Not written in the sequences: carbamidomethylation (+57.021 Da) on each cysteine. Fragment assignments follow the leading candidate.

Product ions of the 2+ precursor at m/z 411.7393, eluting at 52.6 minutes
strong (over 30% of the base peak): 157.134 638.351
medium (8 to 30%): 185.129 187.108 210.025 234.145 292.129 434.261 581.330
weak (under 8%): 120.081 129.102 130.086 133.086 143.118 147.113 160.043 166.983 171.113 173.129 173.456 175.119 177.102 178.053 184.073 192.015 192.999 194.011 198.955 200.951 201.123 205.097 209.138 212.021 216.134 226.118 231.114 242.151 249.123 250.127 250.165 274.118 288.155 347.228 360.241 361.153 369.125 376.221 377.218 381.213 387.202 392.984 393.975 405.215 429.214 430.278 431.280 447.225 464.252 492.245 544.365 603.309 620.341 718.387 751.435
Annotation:
147.113 → y(1)
234.145 → y(2)
347.228 → y(3)
434.261 → y(4)
581.330 → y(5)
638.351 → y(6)
751.435 → y(7)
376.221 → y(7)^2
185.129 → b(2)
242.151 → b(3)
129.102 → y(1)-18
130.086 → y(1)-17
216.134 → y(2)-18
620.341 → y(6)-18
157.134 → a(2)
143.118 → int LG-28
171.113 → int LG
173.129 → int SL-28
177.102 → int GF-28
201.123 → int SL
205.097 → int GF
274.118 → int GFS-18
288.155 → int SLS
292.129 → int GFS
405.215 → int LGFS
120.081 → imm(F)
First choice: ALGFSLSK
How sure: almost certain
Modifications: none; Bond coverage: 7 of 7; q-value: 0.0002; Stretches of unproven order: none

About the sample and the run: The specimen is from Dehalococcoides mccartyi CBDB1. Digested with trypsin.